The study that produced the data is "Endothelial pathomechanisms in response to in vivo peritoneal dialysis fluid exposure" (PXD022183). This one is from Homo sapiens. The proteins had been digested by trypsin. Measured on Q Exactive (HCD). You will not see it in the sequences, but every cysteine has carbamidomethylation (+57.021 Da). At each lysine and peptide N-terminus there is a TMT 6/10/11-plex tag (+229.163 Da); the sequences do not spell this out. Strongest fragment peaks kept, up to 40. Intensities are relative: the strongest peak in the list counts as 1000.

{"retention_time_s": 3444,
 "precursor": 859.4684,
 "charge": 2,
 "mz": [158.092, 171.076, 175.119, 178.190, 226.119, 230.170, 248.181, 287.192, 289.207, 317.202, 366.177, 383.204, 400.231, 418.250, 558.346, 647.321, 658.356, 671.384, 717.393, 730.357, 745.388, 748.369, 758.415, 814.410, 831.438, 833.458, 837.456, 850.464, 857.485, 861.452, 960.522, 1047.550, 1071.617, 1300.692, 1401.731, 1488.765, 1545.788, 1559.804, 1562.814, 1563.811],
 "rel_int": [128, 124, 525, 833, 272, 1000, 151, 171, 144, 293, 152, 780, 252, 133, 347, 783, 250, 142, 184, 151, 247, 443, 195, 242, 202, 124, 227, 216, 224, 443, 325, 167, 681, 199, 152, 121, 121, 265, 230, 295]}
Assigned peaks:
158.09	y1-NH3
175.12	y1
226.12	internal-PQ
230.17	tag ion
289.21	a1
317.20	b1
383.20	y3-NH3
400.23	y3
418.25	b2
647.32	b4
671.38	y6
730.36	b5-H2O
748.37	b5
758.42	y7
833.46	a6
850.46	p-H2O++
857.49	y8
861.45	b6
960.52	b7
1047.55	b8
1071.62	y10
1300.69	y12
1401.73	y13
Assignment: STNDTIVSGTLPQR [99%]
PTMs: only the fixed ones
Elemental formula: C69[13C]4H125N20[15N]O26
Share of listed intensity explained: 65%
Backbone bonds with an ion: 9 of 13
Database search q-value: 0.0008
From protein: Fatty acid synthase (FASN, P49327)
Organism: Homo sapiens
Precursor neutral mass: 1716.922 Da